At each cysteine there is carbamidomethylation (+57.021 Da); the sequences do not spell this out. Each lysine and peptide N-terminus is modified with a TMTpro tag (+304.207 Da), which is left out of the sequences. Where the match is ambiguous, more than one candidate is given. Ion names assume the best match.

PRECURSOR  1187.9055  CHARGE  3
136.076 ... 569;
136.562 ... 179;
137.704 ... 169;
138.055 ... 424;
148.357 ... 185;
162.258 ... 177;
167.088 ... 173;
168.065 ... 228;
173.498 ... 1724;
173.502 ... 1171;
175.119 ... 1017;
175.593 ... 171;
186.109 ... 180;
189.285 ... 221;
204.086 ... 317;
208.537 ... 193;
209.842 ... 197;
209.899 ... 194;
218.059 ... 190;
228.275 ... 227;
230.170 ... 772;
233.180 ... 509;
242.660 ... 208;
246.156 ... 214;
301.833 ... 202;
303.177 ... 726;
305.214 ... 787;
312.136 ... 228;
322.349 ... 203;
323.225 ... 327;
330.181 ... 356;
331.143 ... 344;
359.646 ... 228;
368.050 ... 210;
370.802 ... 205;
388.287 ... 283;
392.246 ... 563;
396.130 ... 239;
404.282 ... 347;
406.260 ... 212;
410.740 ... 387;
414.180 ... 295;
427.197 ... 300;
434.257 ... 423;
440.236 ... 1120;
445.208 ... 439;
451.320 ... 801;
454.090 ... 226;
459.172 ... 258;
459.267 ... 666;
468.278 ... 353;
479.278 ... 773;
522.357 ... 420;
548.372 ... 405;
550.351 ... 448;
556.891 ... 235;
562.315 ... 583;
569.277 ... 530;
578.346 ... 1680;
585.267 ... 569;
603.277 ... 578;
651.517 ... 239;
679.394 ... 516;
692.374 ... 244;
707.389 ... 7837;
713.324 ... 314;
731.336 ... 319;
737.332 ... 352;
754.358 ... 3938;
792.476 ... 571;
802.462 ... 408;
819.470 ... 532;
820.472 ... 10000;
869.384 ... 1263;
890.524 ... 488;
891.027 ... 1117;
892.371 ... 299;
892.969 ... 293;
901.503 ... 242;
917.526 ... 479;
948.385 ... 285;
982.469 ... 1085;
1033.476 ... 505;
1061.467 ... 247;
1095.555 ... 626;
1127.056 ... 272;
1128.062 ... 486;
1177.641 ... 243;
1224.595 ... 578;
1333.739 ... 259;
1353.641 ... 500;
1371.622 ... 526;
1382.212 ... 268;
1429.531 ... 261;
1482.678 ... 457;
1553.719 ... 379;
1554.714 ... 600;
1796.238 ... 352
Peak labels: y_1 at 175.119, y_2 at 303.177, y_3 at 440.236, y_4 at 569.277, y_6 at 754.358, y_7 at 869.384, y_8 at 982.469, y_9 at 1095.555, y_10 at 1224.595, y_11 at 1353.641, y_12 at 1482.678, y_13 at 1553.719, y_24^2 at 1371.622, b_1 at 392.246, b_2 at 479.278, b_3 at 578.346, b_4 at 707.389, b_5 at 820.472, b_6 at 917.526, b_8 at 1177.641, y_6-NH3 at 737.332, b_5-H2O at 802.462, a_3 at 550.351, a_4 at 679.394, a_5 at 792.476, internal CG at 218.059, internal CGI at 331.143, internal PPYS at 445.208, internal AEEE at 459.172, internal PPYSGT at 603.277, immonium Y at 136.076, tag ion at 305.214, y_13 isotope at 1554.714
Assignment: SSVELPPYSGTQCGIQAEEELLDGQEHQR
How sure: very strong
Formula: C144[13C]7H238N40[15N]2O55S
Bond coverage: 19 of 28
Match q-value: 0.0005
From protein: Ubiquitin carboxyl-terminal hydrolase 10 (Usp10, Q3KR59)
Protein positions: 27-55
Organism: Rattus norvegicus
Observed mass: 3560.695 Da

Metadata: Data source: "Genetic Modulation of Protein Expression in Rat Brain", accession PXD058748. Origin (species): Rattus norvegicus. Sample conditions: material: whole brain. The digest was prepared with trypsin. The spectra come from Orbitrap Fusion, and fragmentation was by HCD.